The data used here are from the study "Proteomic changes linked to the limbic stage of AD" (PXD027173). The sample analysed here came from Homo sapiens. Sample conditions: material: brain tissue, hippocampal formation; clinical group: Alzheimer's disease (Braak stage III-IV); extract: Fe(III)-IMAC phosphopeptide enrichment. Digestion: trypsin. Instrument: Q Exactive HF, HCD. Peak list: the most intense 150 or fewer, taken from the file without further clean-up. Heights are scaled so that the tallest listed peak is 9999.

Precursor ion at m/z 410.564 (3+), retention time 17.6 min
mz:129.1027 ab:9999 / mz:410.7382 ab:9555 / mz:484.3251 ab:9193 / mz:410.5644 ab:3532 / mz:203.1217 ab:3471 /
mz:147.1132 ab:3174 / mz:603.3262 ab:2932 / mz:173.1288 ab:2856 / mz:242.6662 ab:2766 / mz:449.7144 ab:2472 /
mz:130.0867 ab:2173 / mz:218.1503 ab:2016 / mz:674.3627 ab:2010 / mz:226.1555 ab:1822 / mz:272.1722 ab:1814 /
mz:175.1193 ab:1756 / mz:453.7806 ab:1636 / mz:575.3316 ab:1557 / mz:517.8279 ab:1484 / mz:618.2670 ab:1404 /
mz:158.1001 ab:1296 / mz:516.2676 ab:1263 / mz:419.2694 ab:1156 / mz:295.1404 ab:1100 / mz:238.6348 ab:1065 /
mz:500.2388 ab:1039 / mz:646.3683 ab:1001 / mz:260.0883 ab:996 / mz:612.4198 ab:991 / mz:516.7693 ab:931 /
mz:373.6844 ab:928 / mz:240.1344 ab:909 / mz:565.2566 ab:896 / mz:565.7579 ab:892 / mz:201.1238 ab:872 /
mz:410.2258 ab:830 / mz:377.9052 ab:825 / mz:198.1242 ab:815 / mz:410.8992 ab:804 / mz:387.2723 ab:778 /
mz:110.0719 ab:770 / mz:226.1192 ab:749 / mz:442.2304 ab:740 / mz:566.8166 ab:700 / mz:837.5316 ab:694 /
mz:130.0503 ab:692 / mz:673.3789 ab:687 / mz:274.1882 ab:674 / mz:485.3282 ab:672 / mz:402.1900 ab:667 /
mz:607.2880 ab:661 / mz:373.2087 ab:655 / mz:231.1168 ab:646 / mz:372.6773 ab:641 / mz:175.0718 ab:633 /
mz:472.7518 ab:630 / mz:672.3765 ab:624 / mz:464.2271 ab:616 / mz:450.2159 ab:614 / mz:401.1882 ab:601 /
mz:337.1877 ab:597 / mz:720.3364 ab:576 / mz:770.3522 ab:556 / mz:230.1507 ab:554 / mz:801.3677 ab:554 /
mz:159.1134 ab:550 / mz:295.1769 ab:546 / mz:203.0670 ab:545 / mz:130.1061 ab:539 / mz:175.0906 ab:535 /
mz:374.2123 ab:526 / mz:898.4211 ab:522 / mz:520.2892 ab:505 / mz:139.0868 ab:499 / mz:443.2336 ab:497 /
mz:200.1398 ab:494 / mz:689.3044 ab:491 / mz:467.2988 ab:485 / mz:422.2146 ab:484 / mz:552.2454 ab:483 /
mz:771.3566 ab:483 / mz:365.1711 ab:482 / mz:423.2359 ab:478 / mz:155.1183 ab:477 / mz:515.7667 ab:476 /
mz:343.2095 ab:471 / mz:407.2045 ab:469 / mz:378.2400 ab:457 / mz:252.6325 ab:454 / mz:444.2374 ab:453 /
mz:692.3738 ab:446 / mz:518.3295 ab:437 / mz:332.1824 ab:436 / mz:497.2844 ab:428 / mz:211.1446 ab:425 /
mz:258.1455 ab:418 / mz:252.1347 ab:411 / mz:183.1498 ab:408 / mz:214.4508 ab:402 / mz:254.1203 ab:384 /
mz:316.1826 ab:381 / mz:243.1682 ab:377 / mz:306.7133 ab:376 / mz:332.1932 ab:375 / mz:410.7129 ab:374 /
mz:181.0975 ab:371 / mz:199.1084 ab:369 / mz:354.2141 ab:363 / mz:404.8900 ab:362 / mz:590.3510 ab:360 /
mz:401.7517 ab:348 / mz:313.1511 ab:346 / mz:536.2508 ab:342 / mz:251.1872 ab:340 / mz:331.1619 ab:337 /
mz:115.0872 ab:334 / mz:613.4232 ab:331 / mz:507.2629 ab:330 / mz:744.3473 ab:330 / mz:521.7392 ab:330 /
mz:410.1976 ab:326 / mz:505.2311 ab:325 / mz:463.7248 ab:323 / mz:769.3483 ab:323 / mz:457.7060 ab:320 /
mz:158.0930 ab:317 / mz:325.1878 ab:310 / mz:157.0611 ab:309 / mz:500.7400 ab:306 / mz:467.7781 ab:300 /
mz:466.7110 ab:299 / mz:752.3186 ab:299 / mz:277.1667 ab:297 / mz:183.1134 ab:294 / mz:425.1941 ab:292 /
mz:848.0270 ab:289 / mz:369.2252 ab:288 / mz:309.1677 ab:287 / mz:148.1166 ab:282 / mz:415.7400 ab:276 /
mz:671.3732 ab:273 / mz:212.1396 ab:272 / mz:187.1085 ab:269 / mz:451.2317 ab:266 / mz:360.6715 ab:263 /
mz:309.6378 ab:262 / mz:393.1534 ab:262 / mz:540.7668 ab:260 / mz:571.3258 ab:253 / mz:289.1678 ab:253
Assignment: PKS[Phospho]PQKPIVR
Reliability: 0.99
Mods: phosphorylation on S3; Molecular formula: C52H93N16O16P; Calculated mass: 1228.6693 Da; Explained intensity: 28%; Bond coverage: 8 of 9; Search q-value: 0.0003; Source protein: Serine/threonine-protein kinase B-raf (BRAF, P15056); Position in protein: 149-158; Taxon: Homo sapiens; Observed mass: 1228.670 Da
Assignments: y1-NH3 158.0930; y1 175.1193; b2 226.1555; y4^2 242.6662; y4^2 M+1 243.1682; y2 274.1882; b3-H3PO4 295.1769; y5^2 306.7133; b5^2 309.6378; internal PQK 354.2141; b6-NH3^2 365.1711; b6^2 373.6844; p-H3PO4^3 377.9052; p-H3PO4^3 M+1 378.2400; y3 387.2723; b3 393.1534; p-NH3^3 404.8900; p^3 410.5644; p^3 M+1 410.8992; y7^2 419.2694; b7^2 422.2146; y8-H3PO4^2 453.7806; y4-NH3 467.2988; y4 484.3251; y4 M+1 485.3282; y9-H3PO4^2 517.8279; y9-H3PO4^2 M+1 518.3295; b5-H3PO4 520.2892; y9^2 566.8166; y5 612.4198; y5 M+1 613.4232; b5 618.2670; y7 837.5316